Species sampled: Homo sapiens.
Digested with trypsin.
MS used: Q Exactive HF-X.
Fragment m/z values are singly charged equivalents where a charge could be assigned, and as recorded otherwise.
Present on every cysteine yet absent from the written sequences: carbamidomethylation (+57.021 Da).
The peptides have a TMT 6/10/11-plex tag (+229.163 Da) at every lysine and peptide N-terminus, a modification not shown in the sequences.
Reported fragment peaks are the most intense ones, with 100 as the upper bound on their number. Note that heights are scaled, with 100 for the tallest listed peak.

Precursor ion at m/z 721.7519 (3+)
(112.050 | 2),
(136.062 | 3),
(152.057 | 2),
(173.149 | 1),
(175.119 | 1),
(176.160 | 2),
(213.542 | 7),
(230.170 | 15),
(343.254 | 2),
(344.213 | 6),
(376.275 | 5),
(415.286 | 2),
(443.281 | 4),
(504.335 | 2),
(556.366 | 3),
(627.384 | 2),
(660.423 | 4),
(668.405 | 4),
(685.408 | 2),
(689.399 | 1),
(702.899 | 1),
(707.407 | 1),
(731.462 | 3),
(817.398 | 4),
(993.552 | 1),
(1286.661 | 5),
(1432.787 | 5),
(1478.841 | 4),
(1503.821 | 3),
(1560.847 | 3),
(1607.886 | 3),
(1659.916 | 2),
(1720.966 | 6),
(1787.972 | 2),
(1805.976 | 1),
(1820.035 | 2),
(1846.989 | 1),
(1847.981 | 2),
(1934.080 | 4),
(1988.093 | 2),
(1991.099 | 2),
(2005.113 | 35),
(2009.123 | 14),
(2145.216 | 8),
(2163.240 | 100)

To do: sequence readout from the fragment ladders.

The precursor has m/z 721.7519 and charge 3+, which gives a neutral mass of 2162.234 Da.

y ions read from the C-terminal end; the starting point is water plus a proton (19.018):
y1 376.275: +357.257 = K(+229.16)
y2 504.335: +128.060 = Q
y ion 660.423: +156.088 = possibly R, or G + V (order not shown)
y ion 731.462: +71.039 = A
y ion 1478.841: +747.379 = a stretch of undetermined residues
y ion 1607.886: +129.045 = E
y ion 1720.966: +113.080 = L/I
y ion 1820.035: +99.069 = V
Between the last y ion and the whole peptide (MH+): 343.21 = N with the terminal +229.16

The b-ion series, read from the N-terminus, with a start of 1.007 (one proton):
b1 344.213: +343.206 = N with the terminal +229.16
b2 443.281: +99.068 = V
b3 556.366: +113.085 = L/I
b4 685.408: +129.042 = E
b ion 1432.787: +747.379 = a stretch of undetermined residues
b ion 1503.821: +71.034 = A
b ion 1560.847: +57.026 = G
b ion 1659.916: +99.069 = V
b ion 1787.972: +128.056 = Q
What remains between the final b ion and the whole peptide (MH+, less water)? 357.26 = K(+229.16)

What the steps support is NVLE(747.379 Da)AGVQK; they leave the rest open. L = Leu or Ile.

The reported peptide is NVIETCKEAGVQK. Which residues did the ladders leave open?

747.379: TC(cam)K(tmt)E, 747.379 by calculation
Its calculated mass is 2162.234 Da, and the precursor gives 2162.234.

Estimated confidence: 99%
Ions assigned:
230.170 cleaved tag
344.213 b1
376.275 y1
415.286 a2
443.281 b2
504.335 y2
556.366 b3
660.423 y4
685.408 b4
689.399 y8^2+
731.462 y5
1432.787 b8
1478.841 y9
1503.821 b9
1560.847 b10
1607.886 y10
1659.916 b11
1720.966 y11
1787.972 b12
1820.035 y12
2163.240 parent